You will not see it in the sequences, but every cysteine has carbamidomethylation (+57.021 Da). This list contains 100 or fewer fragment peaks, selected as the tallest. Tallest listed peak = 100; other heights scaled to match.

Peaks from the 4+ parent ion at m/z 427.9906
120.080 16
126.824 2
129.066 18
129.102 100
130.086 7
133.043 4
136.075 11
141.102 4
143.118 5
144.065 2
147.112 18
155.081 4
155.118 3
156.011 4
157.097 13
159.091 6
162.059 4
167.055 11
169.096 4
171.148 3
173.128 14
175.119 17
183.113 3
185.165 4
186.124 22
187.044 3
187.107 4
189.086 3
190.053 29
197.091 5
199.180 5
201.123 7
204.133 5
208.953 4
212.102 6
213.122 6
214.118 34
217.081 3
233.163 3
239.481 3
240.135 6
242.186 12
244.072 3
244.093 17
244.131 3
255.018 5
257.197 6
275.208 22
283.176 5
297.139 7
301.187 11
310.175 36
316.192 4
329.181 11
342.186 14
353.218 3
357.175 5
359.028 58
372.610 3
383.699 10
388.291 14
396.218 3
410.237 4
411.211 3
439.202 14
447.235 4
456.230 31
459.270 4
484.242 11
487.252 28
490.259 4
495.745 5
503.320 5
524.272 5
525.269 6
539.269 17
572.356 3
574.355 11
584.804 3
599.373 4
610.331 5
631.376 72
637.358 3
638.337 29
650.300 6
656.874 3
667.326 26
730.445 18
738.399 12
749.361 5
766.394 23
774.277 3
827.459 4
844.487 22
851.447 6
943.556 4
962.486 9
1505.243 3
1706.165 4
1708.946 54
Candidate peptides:
1. GAGRNPGGVVNVGADIKK - 0.99
Explained intensity: 53%
Bond coverage: 13 of 17
Observed mass: 1707.933 Da
Residues whose order the peaks leave open: G1-A2, G3-R4, P6-G8
Identified fragments: 147.112 = y1 +K, 275.208 = y2 +K, 388.291 = y3 +I, 503.320 = y4 +D, 574.355 = y5 +A, 631.376 = y6 +G, 316.192 = y6^2+, 730.445 = y7 +V, 844.487 = y8 +N, 943.556 = y9 +V, 129.066 = b2 +GA, 342.186 = b4 +GR, 456.230 = b5 +N, 667.326 = b8 +PGG, 766.394 = b9 +V, 383.699 = b9^2+, 490.259 = b11^2+ +VN, 129.102 = y1-H2O, 130.086 = y1-NH3, 257.197 = y2-H2O, 827.459 = y8-NH3, 439.202 = b5-NH3, 297.139 = b7-NH3^2+, 650.300 = b8-NH3, 749.361 = b9-NH3, 962.486 = b11-NH3, 738.399 = a9, 1708.946 = prec, 212.102 = int. PGG, 214.118 = int. GGV, 244.093 = int. GAD, 357.175 = int. GADI, 410.237 = int. PGGVV

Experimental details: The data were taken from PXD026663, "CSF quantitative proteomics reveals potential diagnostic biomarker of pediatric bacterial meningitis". Taxon: Homo sapiens. Sample conditions: material: cerebrospinal fluid. Proteins were cut into peptides with trypsin. What were the spectra measured on? Q Exactive. Multiply charged fragments may be listed at their singly charged m/z, since the data were charge-deconvoluted.